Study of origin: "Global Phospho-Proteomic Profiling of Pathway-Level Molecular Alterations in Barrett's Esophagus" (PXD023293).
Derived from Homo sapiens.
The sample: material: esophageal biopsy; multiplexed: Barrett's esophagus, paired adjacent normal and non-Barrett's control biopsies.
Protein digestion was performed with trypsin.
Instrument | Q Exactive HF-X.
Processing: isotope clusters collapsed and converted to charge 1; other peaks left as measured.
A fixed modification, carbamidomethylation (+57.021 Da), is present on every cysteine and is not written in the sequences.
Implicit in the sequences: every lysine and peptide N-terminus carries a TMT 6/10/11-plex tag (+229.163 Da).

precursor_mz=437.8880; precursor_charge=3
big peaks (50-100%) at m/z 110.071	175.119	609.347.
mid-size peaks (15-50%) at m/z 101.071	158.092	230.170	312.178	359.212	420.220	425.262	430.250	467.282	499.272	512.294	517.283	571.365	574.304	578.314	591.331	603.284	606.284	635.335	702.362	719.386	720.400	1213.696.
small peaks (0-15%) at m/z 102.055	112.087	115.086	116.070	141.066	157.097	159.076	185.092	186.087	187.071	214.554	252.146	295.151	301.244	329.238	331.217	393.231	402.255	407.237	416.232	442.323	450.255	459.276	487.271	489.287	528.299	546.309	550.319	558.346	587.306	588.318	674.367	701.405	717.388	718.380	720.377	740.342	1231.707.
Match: YGQGAGEGSTR, probability 0.99
Mods: only the fixed ones
Molecular formula: C51[13C]4H87N16[15N]O20
Calculated mass: 1310.6418 Da
Share of listed intensity explained: 27%
Cleavages seen: 7 of 10
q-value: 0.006
Organism: Homo sapiens
Precursor neutral mass: 1310.642 Da
Marked peaks: {"101.07": "Q immonium", "102.06": "E immonium", "112.09": "R-NH3 immonium", "158.09": "y1-NH3+", "175.12": "y1+", "186.09": "internal-GAG", "230.17": "tag ion", "393.23": "b1+", "420.22": "y4+", "450.26": "b2+", "550.32": "a3+", "578.31": "b3+", "606.28": "y6+", "635.34": "b4+"}